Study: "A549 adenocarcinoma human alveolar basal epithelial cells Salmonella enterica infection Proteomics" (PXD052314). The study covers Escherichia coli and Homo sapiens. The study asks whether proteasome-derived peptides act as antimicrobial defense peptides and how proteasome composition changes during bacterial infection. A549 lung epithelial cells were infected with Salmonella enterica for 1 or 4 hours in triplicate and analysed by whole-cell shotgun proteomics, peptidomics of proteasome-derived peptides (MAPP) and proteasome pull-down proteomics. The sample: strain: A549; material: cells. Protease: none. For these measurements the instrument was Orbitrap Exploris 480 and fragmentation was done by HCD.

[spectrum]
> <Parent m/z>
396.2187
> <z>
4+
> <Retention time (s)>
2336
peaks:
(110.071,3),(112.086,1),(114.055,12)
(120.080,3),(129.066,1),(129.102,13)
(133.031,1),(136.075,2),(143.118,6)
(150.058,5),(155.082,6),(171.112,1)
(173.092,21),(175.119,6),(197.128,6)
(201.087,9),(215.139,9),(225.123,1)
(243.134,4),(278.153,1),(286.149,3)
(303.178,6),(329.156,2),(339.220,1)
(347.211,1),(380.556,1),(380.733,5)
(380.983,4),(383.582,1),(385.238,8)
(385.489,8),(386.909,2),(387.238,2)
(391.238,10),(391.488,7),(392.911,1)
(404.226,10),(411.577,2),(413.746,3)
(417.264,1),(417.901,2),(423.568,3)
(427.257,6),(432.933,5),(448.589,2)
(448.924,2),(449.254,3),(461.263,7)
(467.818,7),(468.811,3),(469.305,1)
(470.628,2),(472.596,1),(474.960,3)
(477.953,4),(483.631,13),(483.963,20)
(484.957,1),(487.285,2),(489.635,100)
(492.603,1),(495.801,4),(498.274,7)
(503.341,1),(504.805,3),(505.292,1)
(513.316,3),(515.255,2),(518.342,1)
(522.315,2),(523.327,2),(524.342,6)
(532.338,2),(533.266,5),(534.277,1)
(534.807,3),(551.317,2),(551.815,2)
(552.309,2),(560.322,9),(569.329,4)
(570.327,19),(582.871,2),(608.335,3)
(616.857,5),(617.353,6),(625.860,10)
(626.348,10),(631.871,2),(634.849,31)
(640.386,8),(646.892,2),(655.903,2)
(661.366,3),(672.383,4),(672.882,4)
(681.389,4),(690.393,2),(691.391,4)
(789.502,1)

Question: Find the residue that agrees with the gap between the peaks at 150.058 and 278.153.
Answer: Peak-to-peak difference 128.095; matches lysine (K), residue mass 128.095.

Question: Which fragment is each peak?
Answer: 150.058 (y1 +M) | 278.153 (y2 +K) | 413.746 (y6 2+) | 534.807 (y8 2+ +LE) | 570.327 (y9 2+ +A) | 380.556 (y9 3+) | 634.849 (y10 2+ +E) | 423.568 (y10 3+) | 691.391 (y11 2+ +L) | 461.263 (y11 3+) | 201.087 (b2 +AE) | 173.092 (a2) | 110.071 (imm. H) | 112.086 (imm. R-NH3)

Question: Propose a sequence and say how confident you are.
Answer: AELEALERRVHKM (confidence 99%)